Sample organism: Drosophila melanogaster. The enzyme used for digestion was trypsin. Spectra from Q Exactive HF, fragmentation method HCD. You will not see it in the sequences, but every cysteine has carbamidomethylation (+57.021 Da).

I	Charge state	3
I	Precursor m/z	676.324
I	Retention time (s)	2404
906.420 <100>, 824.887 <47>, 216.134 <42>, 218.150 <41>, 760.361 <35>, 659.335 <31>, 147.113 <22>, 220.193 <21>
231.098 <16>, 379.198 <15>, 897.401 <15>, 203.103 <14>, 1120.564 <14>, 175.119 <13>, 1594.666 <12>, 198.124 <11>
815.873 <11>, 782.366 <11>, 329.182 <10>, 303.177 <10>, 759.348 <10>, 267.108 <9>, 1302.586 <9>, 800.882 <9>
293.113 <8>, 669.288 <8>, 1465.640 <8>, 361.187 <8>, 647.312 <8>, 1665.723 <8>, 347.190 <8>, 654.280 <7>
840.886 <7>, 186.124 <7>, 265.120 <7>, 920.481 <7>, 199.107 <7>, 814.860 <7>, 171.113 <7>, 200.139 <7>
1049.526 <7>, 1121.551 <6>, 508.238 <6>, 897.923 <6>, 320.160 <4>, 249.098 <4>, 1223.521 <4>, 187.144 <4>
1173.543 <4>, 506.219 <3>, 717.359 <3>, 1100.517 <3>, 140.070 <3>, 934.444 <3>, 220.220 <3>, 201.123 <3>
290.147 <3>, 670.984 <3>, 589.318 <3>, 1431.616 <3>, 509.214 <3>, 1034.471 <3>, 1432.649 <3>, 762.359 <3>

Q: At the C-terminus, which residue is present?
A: Lysine [K].

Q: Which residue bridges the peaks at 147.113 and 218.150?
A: They sit 71.037 apart, and that matches alanine (A) (residue mass 71.037).

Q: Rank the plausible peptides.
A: SKYESDGVARSEELEEAK (prob. 0.99)

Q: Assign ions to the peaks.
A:
147.113 y1
218.150 y2
347.190 y3
589.318 y5
934.444 y8
659.335 y12^2
760.361 y14^2
824.887 y15^2
906.420 y16^2
647.312 y17^3
216.134 b2
379.198 b3
508.238 b4
840.886 b15^2
200.139 y2-18
201.123 y2-17
329.182 y3-18
815.873 y15-18^2
198.124 b2-18
199.107 b2-17
361.187 b3-18
171.113 internal VA
265.120 internal YE-28
293.113 internal YE
Likely also present: NQHEPISADHDLYSEDR, charge 3, m/z 675.97; its peaks: y1 175.119, y2 290.147, y4 506.219, b4 509.214, y5 669.288, y6 782.366, y7 897.401